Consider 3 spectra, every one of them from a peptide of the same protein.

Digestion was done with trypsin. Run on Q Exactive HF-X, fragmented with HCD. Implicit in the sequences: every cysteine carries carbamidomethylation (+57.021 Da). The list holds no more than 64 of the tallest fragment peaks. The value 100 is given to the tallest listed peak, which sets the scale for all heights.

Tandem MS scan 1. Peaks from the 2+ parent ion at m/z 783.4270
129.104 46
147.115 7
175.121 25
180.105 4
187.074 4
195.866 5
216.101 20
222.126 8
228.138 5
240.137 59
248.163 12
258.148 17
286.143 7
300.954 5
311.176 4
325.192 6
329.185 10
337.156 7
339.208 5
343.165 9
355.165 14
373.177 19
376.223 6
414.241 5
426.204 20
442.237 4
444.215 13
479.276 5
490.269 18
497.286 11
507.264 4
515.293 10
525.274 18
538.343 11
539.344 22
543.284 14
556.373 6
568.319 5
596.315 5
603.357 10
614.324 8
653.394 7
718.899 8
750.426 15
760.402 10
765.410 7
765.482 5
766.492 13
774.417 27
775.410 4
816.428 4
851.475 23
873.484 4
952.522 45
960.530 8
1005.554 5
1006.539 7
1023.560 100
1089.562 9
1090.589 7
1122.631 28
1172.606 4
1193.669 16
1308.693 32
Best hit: EKDAVATTFLNQTK
Assignment confidence: 0.99
Fragment assignments: {"y1-H2O": 129.104, "y1": 147.115, "int(DA)": 187.074, "int(LN)": 228.138, "b2-H2O": 240.137, "y2": 248.163, "b2": 258.148, "int(DAV)": 286.143, "b3-H2O": 355.165, "b3": 373.177, "y3": 376.223, "int(KDAV)": 414.241, "b4-H2O": 426.204, "b4": 444.215, "y4": 490.269, "a5": 515.293, "b5-H2O": 525.274, "b5": 543.284, "b6-H2O": 596.315, "y5": 603.357, "b6": 614.324, "y13++": 718.899, "y6": 750.426, "parent-H2O++": 774.417, "b8": 816.428, "y7": 851.475, "y8": 952.522, "y9-H2O": 1005.554, "y9-NH3": 1006.539, "y9": 1023.560, "y10": 1122.631, "b11-H2O": 1172.606, "y11": 1193.669, "y12": 1308.693}

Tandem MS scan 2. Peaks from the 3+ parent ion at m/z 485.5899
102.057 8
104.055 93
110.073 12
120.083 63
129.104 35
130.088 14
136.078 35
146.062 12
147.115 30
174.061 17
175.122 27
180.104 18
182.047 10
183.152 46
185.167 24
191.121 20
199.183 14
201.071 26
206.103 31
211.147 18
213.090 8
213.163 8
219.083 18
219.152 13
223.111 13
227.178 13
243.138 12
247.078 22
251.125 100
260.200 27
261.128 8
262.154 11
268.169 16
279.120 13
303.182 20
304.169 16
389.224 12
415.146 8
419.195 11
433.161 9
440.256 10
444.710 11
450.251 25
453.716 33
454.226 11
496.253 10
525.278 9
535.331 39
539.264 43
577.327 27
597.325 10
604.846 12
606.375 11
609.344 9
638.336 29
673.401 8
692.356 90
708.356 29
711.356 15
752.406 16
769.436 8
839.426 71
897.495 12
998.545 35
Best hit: MDPITGAYAPYKK
Assignment confidence: 0.99
Fragment assignments: {"imm. M": 104.055, "y1-H2O": 129.104, "y1-NH3": 130.088, "imm. Y": 136.078, "y1": 147.115, "a2": 219.083, "b2": 247.078, "y4++": 268.169, "int(PYK)": 389.224, "int(PITGA)": 440.256, "y4": 535.331, "y11++": 604.846, "y5": 606.375, "y6-NH3": 752.406, "y6": 769.436, "y8": 897.495, "y9": 998.545}

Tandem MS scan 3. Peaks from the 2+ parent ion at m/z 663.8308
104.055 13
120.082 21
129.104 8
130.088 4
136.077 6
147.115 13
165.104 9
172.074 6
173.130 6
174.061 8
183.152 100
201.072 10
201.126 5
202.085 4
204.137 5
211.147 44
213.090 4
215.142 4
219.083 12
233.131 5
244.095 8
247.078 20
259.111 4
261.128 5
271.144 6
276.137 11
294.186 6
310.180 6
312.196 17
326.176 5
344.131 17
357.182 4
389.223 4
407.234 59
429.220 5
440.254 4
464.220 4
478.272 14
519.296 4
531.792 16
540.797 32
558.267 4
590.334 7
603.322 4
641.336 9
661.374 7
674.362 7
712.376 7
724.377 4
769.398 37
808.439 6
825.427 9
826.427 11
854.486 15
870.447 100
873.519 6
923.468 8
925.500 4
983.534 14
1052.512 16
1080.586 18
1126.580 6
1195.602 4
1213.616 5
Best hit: MDPITGAYAPYK
Assignment confidence: 0.99
Fragment assignments: {"imm. M": 104.055, "y1-H2O": 129.104, "y1-NH3": 130.088, "imm. Y": 136.077, "y1": 147.115, "int(PI-CO)": 183.152, "int(PI)": 211.147, "int(DP)": 213.090, "int(IT)": 215.142, "a2": 219.083, "int(PY-CO)": 233.131, "b2": 247.078, "int(PY)": 261.128, "int(PIT-H2O)": 294.186, "y2": 310.180, "int(PIT)": 312.196, "int(DPI)": 326.176, "b3": 344.131, "y3-H2O": 389.223, "y3": 407.234, "int(PITGA)": 440.254, "y4": 478.272, "y10-H2O++": 531.792, "y10++": 540.797, "b5": 558.267, "int(PITGAY)": 603.322, "y5": 641.336, "y6": 712.376, "y7": 769.398, "y8": 870.447, "y9": 983.534, "y10": 1080.586}
Another precursor seems to contribute: FQEDFAAAATTR, 2+, precursor 664.33. Ions: b2 276.137, y5 519.296, y6 590.334, y7 661.374, y8 808.439, y9 923.468, y10 1052.512

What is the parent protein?
Lipoprotein (RAK27_10515, A0AAW9K2Y8, Carnobacterium maltaromaticum).

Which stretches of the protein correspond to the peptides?
EKDAVATTFLNQTK (70-83), MDPITGAYAPYK (343-354), MDPITGAYAPYKK (343-355).

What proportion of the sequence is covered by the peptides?
8% (27 of 355 residues).